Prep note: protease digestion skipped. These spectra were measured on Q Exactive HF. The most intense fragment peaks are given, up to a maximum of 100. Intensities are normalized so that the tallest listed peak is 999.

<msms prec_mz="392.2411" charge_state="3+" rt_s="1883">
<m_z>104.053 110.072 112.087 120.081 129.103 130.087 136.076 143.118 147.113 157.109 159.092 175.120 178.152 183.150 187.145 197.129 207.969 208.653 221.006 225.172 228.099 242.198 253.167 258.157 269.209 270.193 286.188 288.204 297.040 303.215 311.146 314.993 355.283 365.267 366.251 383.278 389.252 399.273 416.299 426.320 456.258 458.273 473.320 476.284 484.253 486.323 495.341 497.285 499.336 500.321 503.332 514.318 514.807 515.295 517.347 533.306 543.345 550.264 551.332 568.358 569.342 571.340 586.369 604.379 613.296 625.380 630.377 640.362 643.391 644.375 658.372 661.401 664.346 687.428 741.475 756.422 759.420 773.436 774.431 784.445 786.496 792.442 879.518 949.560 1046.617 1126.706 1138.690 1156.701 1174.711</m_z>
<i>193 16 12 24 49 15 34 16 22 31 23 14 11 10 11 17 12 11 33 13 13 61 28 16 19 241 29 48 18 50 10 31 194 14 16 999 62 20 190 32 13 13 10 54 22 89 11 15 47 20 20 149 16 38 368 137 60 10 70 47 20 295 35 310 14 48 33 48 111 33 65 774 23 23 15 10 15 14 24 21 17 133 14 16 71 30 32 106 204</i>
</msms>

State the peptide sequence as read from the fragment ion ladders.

Neutral mass 1173.701 Da (precursor m/z 392.2411, 3+).

y series | from C-terminus | start H2O + H+ (19.018):
y1 147.113: +128.095 = K
y2 303.215: +156.102 = R
y3 416.299: +113.084 = L/I
y4 517.347: +101.048 = T
y5 604.379: +87.032 = S
y6 661.401: +57.022 = G
y7 792.442: +131.041 = M
How far from the last y ion to MH+? 382.27 = an unassigned stretch

With a proton (1.007) as the starting point, the b ladder from the N-terminus reads:
b2 270.193: +269.186 = a gap that could be L/I + R
b3 383.278: +113.085 = L/I
b4 514.318: +131.040 = M
b5 571.340: +57.022 = G
b6 658.372: +87.032 = S
b7 759.420: +101.048 = T
MH+ less water exceeds the last b ion by 397.28, corresponding to an unassigned stretch

Reading, N- to C-terminus: <269.186>LMGSTLRK (unresolved stretches are given as masses). Read L as L or I.

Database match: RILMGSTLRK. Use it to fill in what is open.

Gap 269.186 -> RI (269.185)
Whole peptide: calculated 1173.702 Da, measured 1173.701.

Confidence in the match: 0.99
Peak annotations: 383.278 is b(3), 661.401 is y(6), 517.347 is y(4), 604.379 is y(5), 571.340 is b(5), 270.193 is b(2), 1174.711 is precursor, 355.283 is a(3), 104.053 is Imm-M, 416.299 is y(3), 514.318 is b(4), 792.442 is y(7), 643.391 is y(6)-H2O, 486.323 is a(4), 658.372 is b(6), 242.198 is a(2), 543.345 is a(5), 303.215 is y(2), 129.103 is y(1)-H2O, 640.362 is b(6)-H2O, 499.336 is y(4)-H2O, 586.369 is y(5)-H2O, 644.375 is y(6)-NH3, 630.377 is a(6), 286.188 is y(2)-NH3, 253.167 is b(2)-NH3, 774.431 is y(7)-H2O, 147.113 is y(1), 500.321 is y(4)-NH3, 399.273 is y(3)-NH3, 366.251 is b(3)-NH3, 514.807 is b(9)(2+), 759.420 is b(7), 130.087 is y(1)-NH3, 365.267 is b(3)-H2O, 458.273 is internal STLR, 112.087 is Imm-R-NH3, 208.653 is y(3)(2+)